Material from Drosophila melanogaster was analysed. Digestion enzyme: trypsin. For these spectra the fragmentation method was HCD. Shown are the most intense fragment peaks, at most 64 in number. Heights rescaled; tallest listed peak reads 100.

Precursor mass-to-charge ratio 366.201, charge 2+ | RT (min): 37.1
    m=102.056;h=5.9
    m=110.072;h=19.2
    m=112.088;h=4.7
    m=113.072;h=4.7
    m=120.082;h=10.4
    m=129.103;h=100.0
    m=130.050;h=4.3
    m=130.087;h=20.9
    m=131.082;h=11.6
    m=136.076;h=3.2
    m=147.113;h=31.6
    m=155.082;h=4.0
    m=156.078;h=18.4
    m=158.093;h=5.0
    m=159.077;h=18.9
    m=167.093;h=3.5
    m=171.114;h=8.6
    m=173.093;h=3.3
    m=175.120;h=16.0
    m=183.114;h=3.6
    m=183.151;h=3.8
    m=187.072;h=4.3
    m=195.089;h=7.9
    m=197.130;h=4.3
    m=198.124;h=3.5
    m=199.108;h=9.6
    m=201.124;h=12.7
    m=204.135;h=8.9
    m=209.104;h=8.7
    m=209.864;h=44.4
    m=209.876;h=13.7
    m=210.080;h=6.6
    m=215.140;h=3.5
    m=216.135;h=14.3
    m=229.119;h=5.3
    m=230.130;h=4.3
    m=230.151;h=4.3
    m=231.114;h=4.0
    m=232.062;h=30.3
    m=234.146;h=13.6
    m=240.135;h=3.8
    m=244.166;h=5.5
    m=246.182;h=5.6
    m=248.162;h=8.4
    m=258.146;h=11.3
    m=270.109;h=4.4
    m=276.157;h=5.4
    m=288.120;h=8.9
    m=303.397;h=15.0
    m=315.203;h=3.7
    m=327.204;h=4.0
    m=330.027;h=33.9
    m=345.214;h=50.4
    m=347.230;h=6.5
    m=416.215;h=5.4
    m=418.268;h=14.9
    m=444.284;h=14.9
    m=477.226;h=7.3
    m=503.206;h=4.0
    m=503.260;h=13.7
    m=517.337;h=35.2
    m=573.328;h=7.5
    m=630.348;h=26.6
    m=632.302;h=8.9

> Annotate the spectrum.
147.113 (y1 +K); 248.162 (y2 +T); 345.214 (y3 +P); 444.284 (y4 +V); 573.328 (y5 +E); 630.348 (y6 +G); 159.077 (b2 +TG); 288.120 (b3 +E); 129.103 (y1-H2O); 130.087 (y1-NH3); 230.151 (y2-H2O); 327.204 (y3-H2O); 270.109 (b3-H2O); 131.082 (a2); 102.056 (immonium E)

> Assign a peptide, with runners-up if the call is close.
TGEVPTK
Assignment confidence: 99%

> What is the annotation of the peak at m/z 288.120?
The peak at m/z 288.120 is b3: the first 3 residues (TGE), charge 1+.

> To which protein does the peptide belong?
Probable citrate synthase, mitochondrial (Cs1, Q9W401), residues 126 to 132; number of other genes with the same peptide: 1.

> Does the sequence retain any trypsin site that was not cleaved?
No site was missed.

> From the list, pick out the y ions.
y1, y2, y3, y4, y5 and y6.